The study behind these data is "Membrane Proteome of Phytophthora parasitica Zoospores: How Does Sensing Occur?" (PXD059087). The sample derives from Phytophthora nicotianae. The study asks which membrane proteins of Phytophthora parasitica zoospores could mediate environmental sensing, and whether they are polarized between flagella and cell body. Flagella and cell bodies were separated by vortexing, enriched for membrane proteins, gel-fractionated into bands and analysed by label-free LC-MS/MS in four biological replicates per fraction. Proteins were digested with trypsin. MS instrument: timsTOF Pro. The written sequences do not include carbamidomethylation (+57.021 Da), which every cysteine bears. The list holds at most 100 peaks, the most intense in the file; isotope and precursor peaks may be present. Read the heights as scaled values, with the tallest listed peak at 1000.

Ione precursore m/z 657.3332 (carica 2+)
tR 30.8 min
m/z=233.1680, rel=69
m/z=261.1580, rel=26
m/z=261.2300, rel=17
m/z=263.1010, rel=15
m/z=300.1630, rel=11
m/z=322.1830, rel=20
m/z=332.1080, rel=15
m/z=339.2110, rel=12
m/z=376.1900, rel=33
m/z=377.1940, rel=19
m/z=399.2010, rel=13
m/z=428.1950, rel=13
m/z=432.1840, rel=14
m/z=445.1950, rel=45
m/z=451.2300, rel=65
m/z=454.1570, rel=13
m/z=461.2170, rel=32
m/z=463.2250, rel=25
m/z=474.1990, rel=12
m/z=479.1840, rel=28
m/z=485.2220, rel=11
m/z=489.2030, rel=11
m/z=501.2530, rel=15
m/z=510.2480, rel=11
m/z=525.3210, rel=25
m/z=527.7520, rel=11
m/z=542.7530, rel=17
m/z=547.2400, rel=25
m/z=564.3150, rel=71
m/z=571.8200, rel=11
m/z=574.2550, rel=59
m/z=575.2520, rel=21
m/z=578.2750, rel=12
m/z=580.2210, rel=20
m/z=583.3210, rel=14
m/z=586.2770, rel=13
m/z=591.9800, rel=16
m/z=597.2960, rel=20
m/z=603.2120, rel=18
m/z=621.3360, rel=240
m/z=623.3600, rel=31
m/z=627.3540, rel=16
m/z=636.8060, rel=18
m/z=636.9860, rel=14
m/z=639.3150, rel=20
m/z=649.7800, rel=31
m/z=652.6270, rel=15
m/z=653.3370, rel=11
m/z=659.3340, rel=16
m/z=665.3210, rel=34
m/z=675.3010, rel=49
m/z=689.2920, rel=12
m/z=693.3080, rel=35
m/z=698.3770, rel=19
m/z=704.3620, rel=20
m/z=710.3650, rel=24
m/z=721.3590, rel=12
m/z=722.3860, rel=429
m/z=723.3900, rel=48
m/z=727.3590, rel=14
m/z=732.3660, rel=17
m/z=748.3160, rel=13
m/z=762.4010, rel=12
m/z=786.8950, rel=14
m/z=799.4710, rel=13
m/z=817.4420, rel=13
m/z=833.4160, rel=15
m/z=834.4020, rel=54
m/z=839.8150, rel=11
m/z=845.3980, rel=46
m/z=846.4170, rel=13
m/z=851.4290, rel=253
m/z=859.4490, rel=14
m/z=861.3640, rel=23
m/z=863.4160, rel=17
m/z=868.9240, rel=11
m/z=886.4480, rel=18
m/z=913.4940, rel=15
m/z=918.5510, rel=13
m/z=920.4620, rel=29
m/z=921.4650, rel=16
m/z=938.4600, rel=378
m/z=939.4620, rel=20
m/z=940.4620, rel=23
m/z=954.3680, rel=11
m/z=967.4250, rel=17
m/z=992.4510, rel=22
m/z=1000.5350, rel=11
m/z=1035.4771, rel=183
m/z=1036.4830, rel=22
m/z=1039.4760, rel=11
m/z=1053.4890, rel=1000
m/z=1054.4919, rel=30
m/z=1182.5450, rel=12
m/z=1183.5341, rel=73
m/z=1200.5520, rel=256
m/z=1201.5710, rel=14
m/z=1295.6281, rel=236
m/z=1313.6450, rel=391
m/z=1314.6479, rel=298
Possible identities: {"LFDSETGLEFR": "fairly high"}
Mods: none | Calculated mass: 1312.6299 Da | Bond coverage: 9 of 10 | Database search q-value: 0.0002 | Precursor neutral mass: 1312.652 Da
Fragment matches:
| m/z | ion |
|---|---|
| 1053.4890 | y9 |
| 722.3860 | y6 |
| 1313.6450 | precursor |
| 938.4600 | y8 |
| 1314.6479 | precursor+i |
| 1200.5520 | y10 |
| 851.4290 | y7 |
| 621.3360 | y5 |
| 1035.4771 | y9-H2O |
| 1183.5341 | y10-NH3 |
| 564.3150 | y4 |
| 233.1680 | a2 |
| 451.2300 | y3 |
| 574.2550 | b5-H2O |
| 834.4020 | y7-NH3 |
| 675.3010 | b6-H2O |
| 723.3900 | y6+i |
| 845.3980 | b8-H2O |
| 693.3080 | b6 |
| 376.1900 | b3 |
| 461.2170 | y8-NH3²⁺ |
| 1054.4919 | y9+i |
| 920.4620 | y8-H2O |
| 261.1580 | b2 |
| 463.2250 | b4 |
| 940.4620 | y8+2i |
| 1036.4830 | y9-H2O+i |
| 992.4510 | b9 |
| 322.1830 | y2 |
| 939.4620 | y8+i |
| 863.4160 | b8 |
| 921.4650 | y8-H2O+i |
| 263.1010 | int FD |
| 332.1080 | int DSE |
| 833.4160 | y7-H2O |
| 1182.5450 | y10-H2O |